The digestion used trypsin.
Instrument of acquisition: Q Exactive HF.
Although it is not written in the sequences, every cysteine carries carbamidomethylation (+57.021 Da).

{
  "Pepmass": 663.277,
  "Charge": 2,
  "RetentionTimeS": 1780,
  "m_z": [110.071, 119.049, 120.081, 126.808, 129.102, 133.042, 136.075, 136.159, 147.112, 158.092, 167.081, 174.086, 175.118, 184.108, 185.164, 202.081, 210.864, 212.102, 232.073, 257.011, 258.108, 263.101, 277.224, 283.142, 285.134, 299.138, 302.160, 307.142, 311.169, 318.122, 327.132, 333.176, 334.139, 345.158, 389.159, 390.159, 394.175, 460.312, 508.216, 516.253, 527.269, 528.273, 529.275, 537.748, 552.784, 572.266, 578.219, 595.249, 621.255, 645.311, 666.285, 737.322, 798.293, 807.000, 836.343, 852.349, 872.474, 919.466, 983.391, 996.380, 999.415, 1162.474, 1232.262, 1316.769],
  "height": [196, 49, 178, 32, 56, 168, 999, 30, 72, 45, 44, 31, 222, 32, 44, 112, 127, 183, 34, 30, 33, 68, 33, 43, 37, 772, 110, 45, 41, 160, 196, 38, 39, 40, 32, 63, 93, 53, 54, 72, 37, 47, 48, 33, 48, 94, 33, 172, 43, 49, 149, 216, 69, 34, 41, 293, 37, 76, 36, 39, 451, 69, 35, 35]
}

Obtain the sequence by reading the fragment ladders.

Precursor m/z 663.277, charge 2+, neutral mass 1324.539 Da.

From a start of water plus a proton (19.018), the y ions read from the C-terminal end:
y1 147.112: +128.094 = K
y2 307.142: +160.030 = C(+57.02)
y3 394.175: +87.033 = S
y4 508.216: +114.041 = N
y5 595.249: +87.033 = S
y6 666.285: +71.036 = A
y7 737.322: +71.037 = A
y8 852.349: +115.027 = D
y9 999.415: +147.066 = F
y10 1162.474: +163.059 = Y
The whole peptide (MH+) lies 163.07 above the last y ion, matching Y

Result: YYFDAASNSCK, 1324.539 Da (calculated).

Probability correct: 99%
Peaks accounted for: 120.081 is immonium F; 129.102 is y1-18; 133.042 is immonium C(cam); 136.075 is immonium Y; 147.112 is y1; 174.086 is internal SN-28; 202.081 is internal SN; 258.108 is internal DAA; 263.101 is internal FD; 299.138 is a2; 307.142 is y2; 327.132 is b2; 334.139 is internal FDA; 394.175 is y3; 508.216 is y4; 578.219 is y5-17; 595.249 is y5; 666.285 is y6; 737.322 is y7; 852.349 is y8; 999.415 is y9; 1162.474 is y10